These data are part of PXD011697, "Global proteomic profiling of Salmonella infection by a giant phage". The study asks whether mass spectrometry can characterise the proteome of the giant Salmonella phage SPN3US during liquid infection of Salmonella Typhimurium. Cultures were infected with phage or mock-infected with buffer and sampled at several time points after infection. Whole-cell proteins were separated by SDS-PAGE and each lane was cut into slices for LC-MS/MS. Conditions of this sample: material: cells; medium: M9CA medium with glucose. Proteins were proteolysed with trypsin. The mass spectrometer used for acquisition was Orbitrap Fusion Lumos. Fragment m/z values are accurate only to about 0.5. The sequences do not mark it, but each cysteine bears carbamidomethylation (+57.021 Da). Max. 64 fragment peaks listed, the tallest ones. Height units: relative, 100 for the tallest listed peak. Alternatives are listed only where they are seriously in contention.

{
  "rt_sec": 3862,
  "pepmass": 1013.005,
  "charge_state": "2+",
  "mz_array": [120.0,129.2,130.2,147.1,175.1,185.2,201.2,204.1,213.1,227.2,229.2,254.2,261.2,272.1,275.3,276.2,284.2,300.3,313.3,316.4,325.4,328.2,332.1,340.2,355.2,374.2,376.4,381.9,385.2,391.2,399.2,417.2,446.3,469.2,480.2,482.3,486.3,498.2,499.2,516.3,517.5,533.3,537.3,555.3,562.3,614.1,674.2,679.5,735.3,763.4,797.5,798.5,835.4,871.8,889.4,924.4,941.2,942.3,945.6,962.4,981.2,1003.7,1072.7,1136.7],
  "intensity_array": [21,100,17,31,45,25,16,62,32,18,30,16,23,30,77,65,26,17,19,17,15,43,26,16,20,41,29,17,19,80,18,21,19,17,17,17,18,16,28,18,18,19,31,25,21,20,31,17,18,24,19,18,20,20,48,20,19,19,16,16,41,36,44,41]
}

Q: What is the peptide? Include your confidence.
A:
1. FKDPDASQPEIM(+15.99)LYVAGK (0.99)

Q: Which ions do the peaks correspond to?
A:
- y1 +K, 147.1
- y2 +G, 204.1
- y3 +A, 275.3
- y4 +V, 374.2
- y5 +Y, 537.3
- y7 +M(+15.99)L, 797.5
- y10 +PEI, 1136.7
- b3 +FKD, 391.2
- b6 +PDA, 674.2
- b8 +SQ, 889.4
- y1-H2O, 129.2
- precursor-H2O(2+), 1003.7

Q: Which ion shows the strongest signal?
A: Peak m/z 129.2 -> y1-H2O: the last residue (K), charge 1+ after loss of water.

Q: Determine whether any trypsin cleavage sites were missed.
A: Cleavage did not occur after K2; the total is 1.

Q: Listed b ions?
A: b3, b6 and b8.

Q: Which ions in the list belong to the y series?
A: y1, y2, y3, y4, y5, y7 and y10.